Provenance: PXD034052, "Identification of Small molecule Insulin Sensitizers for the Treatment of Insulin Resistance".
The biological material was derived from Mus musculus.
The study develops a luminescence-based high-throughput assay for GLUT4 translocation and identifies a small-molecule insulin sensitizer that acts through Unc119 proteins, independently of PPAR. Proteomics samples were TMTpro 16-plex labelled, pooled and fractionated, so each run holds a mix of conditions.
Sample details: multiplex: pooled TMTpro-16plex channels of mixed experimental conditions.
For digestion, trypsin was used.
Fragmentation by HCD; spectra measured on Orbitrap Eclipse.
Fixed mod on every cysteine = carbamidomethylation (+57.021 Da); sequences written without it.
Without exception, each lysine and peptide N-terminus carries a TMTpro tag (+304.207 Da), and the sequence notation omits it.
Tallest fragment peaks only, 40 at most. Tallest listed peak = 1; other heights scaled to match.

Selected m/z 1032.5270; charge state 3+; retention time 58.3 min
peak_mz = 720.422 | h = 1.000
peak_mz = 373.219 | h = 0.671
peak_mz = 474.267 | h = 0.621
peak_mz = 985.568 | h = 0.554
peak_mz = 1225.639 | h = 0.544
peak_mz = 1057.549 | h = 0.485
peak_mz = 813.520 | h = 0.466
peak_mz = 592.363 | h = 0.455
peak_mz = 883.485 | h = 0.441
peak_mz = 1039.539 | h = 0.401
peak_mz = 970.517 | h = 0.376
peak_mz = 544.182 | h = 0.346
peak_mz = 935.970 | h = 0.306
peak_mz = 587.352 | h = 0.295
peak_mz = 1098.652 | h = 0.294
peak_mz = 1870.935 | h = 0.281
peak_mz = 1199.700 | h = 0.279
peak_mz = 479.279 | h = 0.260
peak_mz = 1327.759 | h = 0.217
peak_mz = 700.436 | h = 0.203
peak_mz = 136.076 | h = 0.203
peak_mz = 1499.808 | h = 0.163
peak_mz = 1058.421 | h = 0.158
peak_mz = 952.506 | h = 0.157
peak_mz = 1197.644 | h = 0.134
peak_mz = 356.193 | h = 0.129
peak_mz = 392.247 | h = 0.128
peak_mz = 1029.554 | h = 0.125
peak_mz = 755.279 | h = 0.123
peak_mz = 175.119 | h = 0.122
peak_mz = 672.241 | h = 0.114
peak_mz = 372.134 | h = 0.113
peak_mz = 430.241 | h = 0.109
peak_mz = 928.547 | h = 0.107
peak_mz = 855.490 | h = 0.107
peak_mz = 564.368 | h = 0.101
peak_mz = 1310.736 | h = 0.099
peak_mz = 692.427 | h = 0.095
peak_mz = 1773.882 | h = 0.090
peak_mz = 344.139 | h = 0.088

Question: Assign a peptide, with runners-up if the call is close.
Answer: SSLQYSSPAPGGCGDQTLGDLLLTPTR
Estimated confidence: confident

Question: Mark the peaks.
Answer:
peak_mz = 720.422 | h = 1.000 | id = b4
peak_mz = 373.219 | h = 0.671 | id = y3
peak_mz = 474.267 | h = 0.621 | id = y4
peak_mz = 985.568 | h = 0.554 | id = y9
peak_mz = 1225.639 | h = 0.544 | id = b9
peak_mz = 1057.549 | h = 0.485 | id = b7
peak_mz = 813.520 | h = 0.466 | id = y7
peak_mz = 592.363 | h = 0.455 | id = b3
peak_mz = 883.485 | h = 0.441 | id = b5
peak_mz = 1039.539 | h = 0.401 | id = b7-H2O
peak_mz = 970.517 | h = 0.376 | id = b6
peak_mz = 544.182 | h = 0.346 | id = internal PGGCGD
peak_mz = 935.970 | h = 0.306 | id = y18^2+
peak_mz = 587.352 | h = 0.295 | id = y5
peak_mz = 1098.652 | h = 0.294 | id = y10
peak_mz = 1870.935 | h = 0.281 | id = y18
peak_mz = 1199.700 | h = 0.279 | id = y11
peak_mz = 479.279 | h = 0.260 | id = b2
peak_mz = 1327.759 | h = 0.217 | id = y12
peak_mz = 700.436 | h = 0.203 | id = y6
peak_mz = 136.076 | h = 0.203 | id = immonium Y
peak_mz = 1499.808 | h = 0.163 | id = y14
peak_mz = 1058.421 | h = 0.158 | id = ?
peak_mz = 952.506 | h = 0.157 | id = b6-H2O
peak_mz = 1197.644 | h = 0.134 | id = a9
peak_mz = 356.193 | h = 0.129 | id = y3-NH3
peak_mz = 392.247 | h = 0.128 | id = b1
peak_mz = 1029.554 | h = 0.125 | id = a7
peak_mz = 755.279 | h = 0.123 | id = ?
peak_mz = 175.119 | h = 0.122 | id = y1
peak_mz = 672.241 | h = 0.114 | id = ?
peak_mz = 372.134 | h = 0.113 | id = internal PGGC
peak_mz = 430.241 | h = 0.109 | id = ?
peak_mz = 928.547 | h = 0.107 | id = y8
peak_mz = 855.490 | h = 0.107 | id = a5
peak_mz = 564.368 | h = 0.101 | id = a3
peak_mz = 1310.736 | h = 0.099 | id = y12-NH3
peak_mz = 692.427 | h = 0.095 | id = a4
peak_mz = 1773.882 | h = 0.090 | id = y17
peak_mz = 344.139 | h = 0.088 | id = ?

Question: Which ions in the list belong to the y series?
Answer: y1, y3, y4, y5, y6, y7, y8, y9, y10, y11, y12, y14, y17 and y18.